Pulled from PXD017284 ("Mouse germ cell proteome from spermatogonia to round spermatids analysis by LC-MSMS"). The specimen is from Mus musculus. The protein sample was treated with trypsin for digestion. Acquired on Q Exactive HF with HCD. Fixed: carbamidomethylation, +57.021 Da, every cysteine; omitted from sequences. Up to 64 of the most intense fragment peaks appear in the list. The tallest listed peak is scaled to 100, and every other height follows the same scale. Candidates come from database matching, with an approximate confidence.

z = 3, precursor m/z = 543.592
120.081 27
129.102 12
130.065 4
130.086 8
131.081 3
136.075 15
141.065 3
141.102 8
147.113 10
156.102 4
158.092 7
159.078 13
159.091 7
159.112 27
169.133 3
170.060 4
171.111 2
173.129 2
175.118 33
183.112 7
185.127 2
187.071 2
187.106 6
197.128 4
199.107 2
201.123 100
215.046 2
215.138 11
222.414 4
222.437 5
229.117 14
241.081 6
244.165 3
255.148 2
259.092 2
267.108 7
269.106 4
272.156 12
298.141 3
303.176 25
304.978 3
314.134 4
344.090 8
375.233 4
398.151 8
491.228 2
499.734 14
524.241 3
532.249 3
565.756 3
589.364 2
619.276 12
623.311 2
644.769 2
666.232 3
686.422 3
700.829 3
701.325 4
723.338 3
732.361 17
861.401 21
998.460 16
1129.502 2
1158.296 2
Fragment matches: 175.118 is y1 +R; 303.176 is y3 +GA; 532.249 is y5 +ND; 619.276 is y6 +S; 732.361 is y7 +L; 861.401 is y8 +E; 998.460 is y9 +H; 499.734 is y9++; 1129.502 is y10 +M; 700.829 is y13++ +SAL; 229.117 is b2 +DL; 158.092 is y1-NH3; 298.141 is b3-H2O; 201.123 is a2; 131.081 is int. SA-CO; 141.065 is int. SA-H2O; 159.078 is int. SA; 185.127 is int. AL; 267.108 is int. HE; 269.106 is int. MH; 398.151 is int. MHE; 701.325 is y13++ isotope
Candidate: DLSALMHELSNDGAR
Confidence in the match: 99%
Modifications: none
Molecular formula: C66H109N21O25S
Calculated mass: 1627.7624 Da
Explained intensity: 56%
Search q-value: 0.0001
From protein: BTB/POZ domain-containing protein 10 (Btbd10, Q80X66)
Organism: Mus musculus
Neutral mass: 1627.754 Da
Order not shown by the fragments: D1-L2, S3-L5, N11-D12, G13-A14